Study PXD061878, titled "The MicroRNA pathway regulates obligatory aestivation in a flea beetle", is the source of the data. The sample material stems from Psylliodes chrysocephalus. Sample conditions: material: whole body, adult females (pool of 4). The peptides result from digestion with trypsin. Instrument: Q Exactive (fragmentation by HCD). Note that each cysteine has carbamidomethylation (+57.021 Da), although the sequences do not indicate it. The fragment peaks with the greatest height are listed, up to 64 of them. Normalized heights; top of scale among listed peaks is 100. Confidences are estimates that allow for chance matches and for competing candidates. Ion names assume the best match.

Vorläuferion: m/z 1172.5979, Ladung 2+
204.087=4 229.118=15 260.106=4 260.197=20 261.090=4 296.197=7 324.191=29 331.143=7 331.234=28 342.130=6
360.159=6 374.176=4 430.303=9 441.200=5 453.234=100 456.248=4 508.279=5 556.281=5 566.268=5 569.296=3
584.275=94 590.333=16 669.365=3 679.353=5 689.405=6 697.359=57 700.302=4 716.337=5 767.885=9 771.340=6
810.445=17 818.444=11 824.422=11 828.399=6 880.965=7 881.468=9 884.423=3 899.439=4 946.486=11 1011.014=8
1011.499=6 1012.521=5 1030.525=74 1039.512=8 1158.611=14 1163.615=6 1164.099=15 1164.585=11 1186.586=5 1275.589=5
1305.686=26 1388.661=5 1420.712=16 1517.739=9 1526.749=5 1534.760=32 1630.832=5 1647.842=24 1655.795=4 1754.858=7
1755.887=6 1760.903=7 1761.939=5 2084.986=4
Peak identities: {"260.197": "y2 +LK", "331.234": "y3 +A", "430.303": "y4 +V", "590.333": "y5 +C", "689.405": "y6 +V", "818.444": "y7 +E", "1030.525": "y9 +PD", "1158.611": "y10 +K", "1305.686": "y11 +F", "1420.712": "y12 +D", "1534.760": "y13 +N", "767.885": "y13++", "1647.842": "y14 +L", "824.422": "y14++", "880.965": "y15++ +L", "946.486": "y16++ +M", "1011.014": "y17++ +E", "324.191": "b3 +[-17.0265]-QLV", "453.234": "b4 +E", "584.275": "b5 +M", "697.359": "b6 +L", "810.445": "b7 +L", "1039.512": "b9 +ND", "1186.586": "b10 +F", "1526.749": "b13 +KPD", "1655.795": "b14 +E", "828.399": "b14++", "1754.858": "b15 +V", "2084.986": "b18 +CVA", "1012.521": "y9-H2O", "1517.739": "y13-NH3", "566.268": "b5-H2O", "679.353": "b6-H2O", "296.197": "a3", "556.281": "a5", "669.365": "a6", "1164.099": "prec-NH3++", "229.118": "VE internal", "260.106": "VC internal", "261.090": "EM internal", "331.143": "CVA internal", "342.130": "PDE internal", "360.159": "VEM internal", "374.176": "EML internal", "441.200": "PDEV internal", "456.248": "LLND internal", "700.302": "PDEVCV internal", "881.468": "y15++ isotope"}
Leading candidate: [-17.0265]-QLVEMLLNDFKPDEVCVALK
Reliability: 99%
Mods: cyclisation to pyroglutamate on the N-terminus
Calculated mass: 2343.1854 Da
Matched intensity: 90%
Bond coverage: 15 of 19
Organism: Psylliodes chrysocephalus
Observed mass: 2343.181 Da
Stretches of unproven order: Q1-V3, P12-D13, L19-K20